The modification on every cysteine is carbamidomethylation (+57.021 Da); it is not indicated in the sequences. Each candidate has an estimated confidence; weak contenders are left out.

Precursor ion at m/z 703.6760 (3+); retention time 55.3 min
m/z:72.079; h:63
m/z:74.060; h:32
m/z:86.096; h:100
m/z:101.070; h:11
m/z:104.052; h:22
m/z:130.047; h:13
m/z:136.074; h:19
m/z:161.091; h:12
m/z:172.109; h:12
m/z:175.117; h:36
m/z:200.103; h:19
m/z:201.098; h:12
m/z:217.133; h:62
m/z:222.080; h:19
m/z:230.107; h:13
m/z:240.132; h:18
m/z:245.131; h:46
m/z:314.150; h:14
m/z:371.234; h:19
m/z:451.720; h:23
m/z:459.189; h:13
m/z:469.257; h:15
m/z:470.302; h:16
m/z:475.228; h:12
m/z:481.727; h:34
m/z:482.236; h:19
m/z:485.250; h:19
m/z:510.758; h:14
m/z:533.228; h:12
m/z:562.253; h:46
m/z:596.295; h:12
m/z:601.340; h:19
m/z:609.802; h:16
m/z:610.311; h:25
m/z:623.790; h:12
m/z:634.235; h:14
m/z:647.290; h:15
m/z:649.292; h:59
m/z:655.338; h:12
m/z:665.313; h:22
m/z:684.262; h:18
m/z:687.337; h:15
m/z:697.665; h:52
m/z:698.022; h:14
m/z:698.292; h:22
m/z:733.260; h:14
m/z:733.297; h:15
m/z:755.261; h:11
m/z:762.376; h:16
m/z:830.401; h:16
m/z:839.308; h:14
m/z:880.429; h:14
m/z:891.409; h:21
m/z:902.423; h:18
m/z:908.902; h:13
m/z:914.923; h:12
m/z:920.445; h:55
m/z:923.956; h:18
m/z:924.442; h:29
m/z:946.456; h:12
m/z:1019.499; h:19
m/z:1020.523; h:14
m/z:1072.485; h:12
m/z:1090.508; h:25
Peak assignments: 86.096 -> Imm-L/I, 72.079 -> Imm-V, 217.133 -> a2, 649.292 -> b6, 920.445 -> y9, 697.665 -> precursor-H2O+++, 562.253 -> y5, 245.131 -> b2, 175.117 -> y1, 74.060 -> Imm-T, 924.442 -> y18-NH3++, 1090.508 -> b10, 451.720 -> y9-H2O++, 104.052 -> Imm-M, 891.409 -> b8, 1019.499 -> y10, 200.103 -> int(AQ), 902.423 -> y9-H2O, 923.956 -> y18-H2O++, 609.802 -> y12++, 830.401 -> y16-NH3++, 762.376 -> y7, 314.150 -> b3-H2O, 880.429 -> y17-H2O++, 1072.485 -> b10-H2O, 475.228 -> y4, 172.109 -> int(AQ-CO), 101.070 -> Imm-Q
Top hit: MISTSEEIAQVGTISSNGER, probability 0.90
Elemental formula: C85H145N25O35S
Calculated monoisotopic mass: 2108.0056 Da
Explained intensity: 60%
Backbone bonds with an ion: 9 of 19
Precursor neutral mass: 2108.006 Da

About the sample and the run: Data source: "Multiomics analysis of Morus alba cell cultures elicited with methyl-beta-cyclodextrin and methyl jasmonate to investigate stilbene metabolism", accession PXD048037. Sample from Morus alba. Experimental condition: material: suspension culture cells; extract: total protein, phenol extraction, tryptic digest; time: 72 h. Proteins were proteolysed with trypsin. Instrument = 6550 iFunnel Q-TOF LC/MS; fragmentation = CID.